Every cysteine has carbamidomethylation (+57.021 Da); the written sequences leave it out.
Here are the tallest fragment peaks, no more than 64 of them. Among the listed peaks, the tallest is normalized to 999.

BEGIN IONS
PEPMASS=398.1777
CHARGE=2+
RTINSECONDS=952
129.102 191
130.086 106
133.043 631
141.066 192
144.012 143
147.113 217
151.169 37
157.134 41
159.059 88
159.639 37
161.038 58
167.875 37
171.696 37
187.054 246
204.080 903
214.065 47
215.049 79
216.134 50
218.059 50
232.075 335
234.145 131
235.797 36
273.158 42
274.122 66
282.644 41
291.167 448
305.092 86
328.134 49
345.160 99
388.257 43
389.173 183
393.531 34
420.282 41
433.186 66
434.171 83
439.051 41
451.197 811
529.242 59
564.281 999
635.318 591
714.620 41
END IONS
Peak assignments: 147.113: y(1) | 234.145: y(2) | 291.167: y(3) | 451.197: y(4) | 564.281: y(5) | 282.644: y(5)^2+ | 635.318: y(6) | 232.075: b(2) | 345.160: b(3) | 129.102: y(1)-H2O | 130.086: y(1)-NH3 | 216.134: y(2)-H2O | 273.158: y(3)-H2O | 433.186: y(4)-H2O | 434.171: y(4)-NH3 | 214.065: b(2)-H2O | 133.043: a(1) | 204.080: a(2) | 389.173: precursor-H2O^2+ | 218.059: internal CG | 274.122: internal LC | 305.092: internal CGS
Call: CALCGSK
Probability: 0.99
Other contenders: none
Modified residues: only the fixed ones
Elemental formula: C30H54N10O11S2
Precursor mass error: -0.8 ppm
Intensity explained: 82%
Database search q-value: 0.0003
Precursor neutral mass: 794.341 Da
Residues whose order the peaks leave open: none

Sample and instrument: The digest was prepared with trypsin. Spectra from Orbitrap Exploris 480, fragmentation method HCD.